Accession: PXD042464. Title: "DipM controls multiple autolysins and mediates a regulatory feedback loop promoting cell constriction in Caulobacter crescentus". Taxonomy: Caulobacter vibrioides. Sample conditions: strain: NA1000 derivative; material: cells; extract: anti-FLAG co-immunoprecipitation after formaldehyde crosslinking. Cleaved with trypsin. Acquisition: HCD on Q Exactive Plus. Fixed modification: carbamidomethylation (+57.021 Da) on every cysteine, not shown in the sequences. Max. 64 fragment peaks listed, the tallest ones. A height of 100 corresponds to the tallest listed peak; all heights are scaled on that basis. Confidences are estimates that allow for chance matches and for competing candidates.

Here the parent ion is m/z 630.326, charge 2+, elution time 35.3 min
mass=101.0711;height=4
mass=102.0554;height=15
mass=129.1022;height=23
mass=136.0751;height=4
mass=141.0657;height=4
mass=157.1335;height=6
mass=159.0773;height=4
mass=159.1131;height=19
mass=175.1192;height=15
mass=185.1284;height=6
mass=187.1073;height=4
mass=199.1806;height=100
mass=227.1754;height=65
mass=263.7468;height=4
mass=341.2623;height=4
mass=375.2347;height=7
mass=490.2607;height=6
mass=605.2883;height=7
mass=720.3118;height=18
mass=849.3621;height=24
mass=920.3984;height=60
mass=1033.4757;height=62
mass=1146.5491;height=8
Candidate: ILLAEDDDSLR - almost certain
Calculated mass: 1258.6405 Da
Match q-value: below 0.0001
Protein's organism: Caulobacter vibrioides
Neutral mass: 1258.637 Da
Peak annotations: 102.06 imm. E; 157.13 int. LA-CO; 175.12 y(1); 185.13 int. LA; 199.18 a(2); 227.18 b(2); 375.23 y(3); 490.26 y(4); 605.29 y(5); 720.31 y(6); 849.36 y(7); 920.40 y(8); 1033.48 y(9); 1146.55 y(10)